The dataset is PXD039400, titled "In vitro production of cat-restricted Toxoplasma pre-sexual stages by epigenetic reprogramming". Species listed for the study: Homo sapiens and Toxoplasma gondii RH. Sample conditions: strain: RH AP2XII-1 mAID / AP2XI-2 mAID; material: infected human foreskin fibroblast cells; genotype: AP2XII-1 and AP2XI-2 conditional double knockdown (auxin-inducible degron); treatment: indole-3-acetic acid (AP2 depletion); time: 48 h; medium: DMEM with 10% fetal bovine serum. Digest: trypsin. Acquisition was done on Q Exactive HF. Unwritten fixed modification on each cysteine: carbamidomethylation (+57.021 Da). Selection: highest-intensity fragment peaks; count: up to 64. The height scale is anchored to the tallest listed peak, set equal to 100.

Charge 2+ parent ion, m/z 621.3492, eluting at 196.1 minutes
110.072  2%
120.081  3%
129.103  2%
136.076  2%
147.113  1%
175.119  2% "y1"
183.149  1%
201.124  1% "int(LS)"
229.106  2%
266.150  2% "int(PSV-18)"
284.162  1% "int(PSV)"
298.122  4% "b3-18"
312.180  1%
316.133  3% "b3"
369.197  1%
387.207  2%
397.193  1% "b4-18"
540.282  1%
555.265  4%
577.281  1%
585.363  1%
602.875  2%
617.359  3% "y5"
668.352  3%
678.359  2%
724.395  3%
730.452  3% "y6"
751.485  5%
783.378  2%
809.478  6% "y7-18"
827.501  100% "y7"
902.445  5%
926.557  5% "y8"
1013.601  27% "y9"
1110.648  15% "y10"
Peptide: MPSVPLSLLER [confident]
Mods: none | Calculated monoisotopic mass: 1240.6849 Da | Matched intensity: 79% | Backbone bonds with an ion: 7 of 10 | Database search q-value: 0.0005 | Protein match: Uncharacterized protein (BN1205_062040, V4YRN2) | Position in protein: 260-270 | Precursor neutral mass: 1240.684 Da | Stretches of unproven order: S7-E10